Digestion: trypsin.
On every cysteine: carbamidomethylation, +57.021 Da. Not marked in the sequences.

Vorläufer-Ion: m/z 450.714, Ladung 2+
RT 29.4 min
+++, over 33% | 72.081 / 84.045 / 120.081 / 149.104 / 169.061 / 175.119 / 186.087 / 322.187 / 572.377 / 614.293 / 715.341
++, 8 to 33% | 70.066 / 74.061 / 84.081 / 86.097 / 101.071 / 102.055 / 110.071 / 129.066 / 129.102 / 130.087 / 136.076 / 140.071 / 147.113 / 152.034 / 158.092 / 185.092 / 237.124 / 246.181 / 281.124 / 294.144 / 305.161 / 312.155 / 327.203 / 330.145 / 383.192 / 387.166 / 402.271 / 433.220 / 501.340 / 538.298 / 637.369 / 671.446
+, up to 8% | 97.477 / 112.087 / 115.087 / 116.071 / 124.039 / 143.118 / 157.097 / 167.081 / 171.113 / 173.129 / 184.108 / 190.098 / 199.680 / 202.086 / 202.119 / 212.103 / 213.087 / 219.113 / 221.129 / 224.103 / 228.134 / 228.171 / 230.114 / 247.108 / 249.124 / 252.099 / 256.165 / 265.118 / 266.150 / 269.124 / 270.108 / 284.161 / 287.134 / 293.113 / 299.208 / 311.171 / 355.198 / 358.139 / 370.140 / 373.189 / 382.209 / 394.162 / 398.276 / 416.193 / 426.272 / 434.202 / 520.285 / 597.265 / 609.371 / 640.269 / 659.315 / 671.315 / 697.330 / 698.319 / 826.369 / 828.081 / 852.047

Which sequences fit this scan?
- GQTYEFR 0.95

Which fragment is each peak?
715.34 y5; 322.19 y2; 614.29 y4; 169.06 b2-NH3; 186.09 b2; 84.05 Imm-E-H2O; 175.12 y1; 120.08 Imm-F; 136.08 Imm-Y; 158.09 a2; 102.06 Imm-E; 433.22 y3-H2O; 101.07 Imm-Q; 305.16 y2-NH3; 74.06 Imm-T; 270.11 b3-NH3; 697.33 y5-H2O; 597.27 y4-NH3; 112.09 Imm-R-NH3; 394.16 int. TYE; 269.12 b3-H2O; 434.20 y3-NH3; 698.32 y5-NH3; 826.37 y6-NH3; 287.13 b3
Another precursor seems to contribute: QTVAVGVVK [z=2] - 147.11 y1; 230.11 b2; 246.18 y2; 402.27 y4; 501.34 y5; 572.38 y6; 671.45 y7